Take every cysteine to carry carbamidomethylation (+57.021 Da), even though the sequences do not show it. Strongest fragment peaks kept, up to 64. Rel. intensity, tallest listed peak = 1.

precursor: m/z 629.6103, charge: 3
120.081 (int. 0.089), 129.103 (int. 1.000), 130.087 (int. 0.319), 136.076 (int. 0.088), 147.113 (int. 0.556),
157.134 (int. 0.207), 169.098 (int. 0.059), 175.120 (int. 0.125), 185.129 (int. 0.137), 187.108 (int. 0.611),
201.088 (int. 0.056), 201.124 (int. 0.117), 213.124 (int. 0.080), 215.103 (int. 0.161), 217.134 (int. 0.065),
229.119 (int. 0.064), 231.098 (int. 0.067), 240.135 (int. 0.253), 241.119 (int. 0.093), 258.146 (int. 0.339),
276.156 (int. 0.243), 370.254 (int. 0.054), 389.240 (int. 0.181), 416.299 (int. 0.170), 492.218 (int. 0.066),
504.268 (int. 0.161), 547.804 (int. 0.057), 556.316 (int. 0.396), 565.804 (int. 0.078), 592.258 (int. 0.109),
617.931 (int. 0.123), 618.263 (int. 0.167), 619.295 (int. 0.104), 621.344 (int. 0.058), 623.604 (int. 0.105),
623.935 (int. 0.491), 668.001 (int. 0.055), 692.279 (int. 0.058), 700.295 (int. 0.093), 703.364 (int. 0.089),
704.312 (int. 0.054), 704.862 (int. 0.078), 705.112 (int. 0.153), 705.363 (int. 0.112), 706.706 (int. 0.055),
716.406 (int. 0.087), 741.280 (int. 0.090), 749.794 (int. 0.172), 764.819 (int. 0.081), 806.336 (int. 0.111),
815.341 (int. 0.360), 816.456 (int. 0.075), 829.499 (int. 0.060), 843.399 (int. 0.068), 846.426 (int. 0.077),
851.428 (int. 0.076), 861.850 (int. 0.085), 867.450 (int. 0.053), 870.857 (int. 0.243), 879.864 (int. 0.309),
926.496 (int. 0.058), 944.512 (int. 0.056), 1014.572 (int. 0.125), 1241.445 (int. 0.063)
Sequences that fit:
1) KETESEAEDNLDDLEK with a sodium ion in place of a proton (+21.982 Da); the site is not settled (prob. 90%)
Protein match: Serine/arginine repetitive matrix protein 1 (SRRM1, Q8IYB3)
Position in protein: 870-885
Species: Homo sapiens
Precursor neutral mass: 1885.809 Da
Assigned peaks: y1 147.113, y2 276.156, y3 389.240, y4 504.268, y5 619.295, y7 846.426, y8++ 492.218, y10++ 592.258, y12++ 700.295, y13++ 764.819, y14++ 815.341, y15++ 879.864, b2 258.146, b6 704.312, b12++ 692.279, b13++ 749.794, b14++ 806.336, b15++ 870.857, y1-H2O 129.103, y1-NH3 130.087, b2-H2O 240.135, b2-NH3 241.119, b13-NH3++ 741.280, b15-H2O++ 861.850, p-H2O+++ 623.604, p-NH3+++ 623.935, internal-EA 201.088, internal-LD-CO 201.124, internal-LD 229.119, internal-ET 231.098

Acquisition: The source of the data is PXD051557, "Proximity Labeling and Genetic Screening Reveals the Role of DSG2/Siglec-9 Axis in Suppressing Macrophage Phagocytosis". Sample origin: Homo sapiens. The sample: strain: A375 melanoma cell line; material: cells; extract: streptavidin enrichment of biotinylated proteins. Protease for the digest: trypsin. Tandem mass spectra were obtained on Q Exactive by means of HCD fragmentation.